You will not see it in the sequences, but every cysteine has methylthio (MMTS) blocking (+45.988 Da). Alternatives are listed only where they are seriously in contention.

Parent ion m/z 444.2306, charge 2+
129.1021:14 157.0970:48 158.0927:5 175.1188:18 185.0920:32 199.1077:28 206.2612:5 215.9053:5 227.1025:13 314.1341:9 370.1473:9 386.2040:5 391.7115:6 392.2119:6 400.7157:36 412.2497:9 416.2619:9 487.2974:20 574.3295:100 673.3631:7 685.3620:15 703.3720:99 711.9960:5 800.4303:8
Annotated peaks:
175.1188: y1
416.2619: y3
487.2974: y4
574.3295: y5
703.3720: y6
800.4303: y7
400.7157: y7(2+)
185.0920: b2
314.1341: b3
158.0927: y1-NH3
685.3620: y6-H2O
391.7115: y7-H2O(2+)
157.0970: a2
199.1077: int. PE-CO
227.1025: int. PE
Putative IDs: {"SPESAQLR": "very high, 99%"}
PTMs: none | Theoretical neutral mass: 886.4508 Da | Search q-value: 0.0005 | Source protein: Uncharacterized protein (AXG93_2818s1330, A0A176VZ20) | Position in protein: 113-120 | Residues the ladder does not order: Q6-L7

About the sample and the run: Sample: Marchantia polymorpha. Digest: trypsin. The measurements used Orbitrap Exploris 480 as the mass spectrometer and HCD for fragmentation.